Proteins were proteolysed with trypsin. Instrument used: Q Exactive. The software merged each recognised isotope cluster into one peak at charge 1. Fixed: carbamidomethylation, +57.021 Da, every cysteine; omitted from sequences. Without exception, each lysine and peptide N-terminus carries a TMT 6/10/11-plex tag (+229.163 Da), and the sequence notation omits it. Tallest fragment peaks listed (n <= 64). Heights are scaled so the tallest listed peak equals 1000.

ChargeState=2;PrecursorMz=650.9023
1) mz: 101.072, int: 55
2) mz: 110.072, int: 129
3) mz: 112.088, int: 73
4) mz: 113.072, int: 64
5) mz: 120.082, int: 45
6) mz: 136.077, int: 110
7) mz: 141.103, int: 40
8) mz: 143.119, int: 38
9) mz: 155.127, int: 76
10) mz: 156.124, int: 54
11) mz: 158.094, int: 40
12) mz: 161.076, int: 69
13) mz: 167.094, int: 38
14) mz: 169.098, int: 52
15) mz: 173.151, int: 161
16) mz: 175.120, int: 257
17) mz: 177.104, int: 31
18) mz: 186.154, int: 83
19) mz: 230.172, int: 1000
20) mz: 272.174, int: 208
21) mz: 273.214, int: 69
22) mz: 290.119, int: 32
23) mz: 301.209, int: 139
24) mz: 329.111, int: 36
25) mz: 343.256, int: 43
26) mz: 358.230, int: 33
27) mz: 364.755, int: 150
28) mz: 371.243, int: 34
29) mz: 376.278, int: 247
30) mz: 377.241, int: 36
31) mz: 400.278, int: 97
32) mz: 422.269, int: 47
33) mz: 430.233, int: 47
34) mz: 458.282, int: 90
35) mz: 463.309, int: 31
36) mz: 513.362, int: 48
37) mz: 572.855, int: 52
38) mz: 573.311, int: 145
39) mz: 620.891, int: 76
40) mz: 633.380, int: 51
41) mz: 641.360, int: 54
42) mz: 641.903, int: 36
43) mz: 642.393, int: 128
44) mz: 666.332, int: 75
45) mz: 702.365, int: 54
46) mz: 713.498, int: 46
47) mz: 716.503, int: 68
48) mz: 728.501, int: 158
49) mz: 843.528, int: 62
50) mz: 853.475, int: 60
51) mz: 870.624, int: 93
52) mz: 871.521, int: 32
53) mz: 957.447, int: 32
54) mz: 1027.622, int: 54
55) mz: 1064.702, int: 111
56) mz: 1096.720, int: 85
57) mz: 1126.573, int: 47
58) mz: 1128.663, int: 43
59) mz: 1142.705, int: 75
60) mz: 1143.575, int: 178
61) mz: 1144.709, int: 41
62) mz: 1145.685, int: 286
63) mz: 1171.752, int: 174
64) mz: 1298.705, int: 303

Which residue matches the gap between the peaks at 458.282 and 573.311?
Difference 115.029, in line with aspartate (D) (residue mass 115.027).

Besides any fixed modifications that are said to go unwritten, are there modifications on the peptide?
No, there is none to report.

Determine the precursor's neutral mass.
1299.790 Da = 2 × (m/z − 1.00728).

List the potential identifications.
1) IDDKPVR (confidence 0.90)
2) LDDKPVR (confidence 0.05)

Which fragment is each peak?
y1: 175.120
y3: 371.243
y4: 728.501
y4^2: 364.755
y5: 843.528
y5^2: 422.269
b1: 343.256
b2: 458.282
b3: 573.311
b5: 1027.622
y1-NH3: 158.094
precursor-H2O^2: 641.903
precursor-NH3^2: 642.393
Imm-R-NH3: 112.088
cleaved tag: 230.172

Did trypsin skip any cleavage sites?
No, none.

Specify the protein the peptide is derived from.
C-terminal processing peptidase-3, periplasmic (ctp, Q0KET9), residues 138 to 144 (shared; other genes: 1).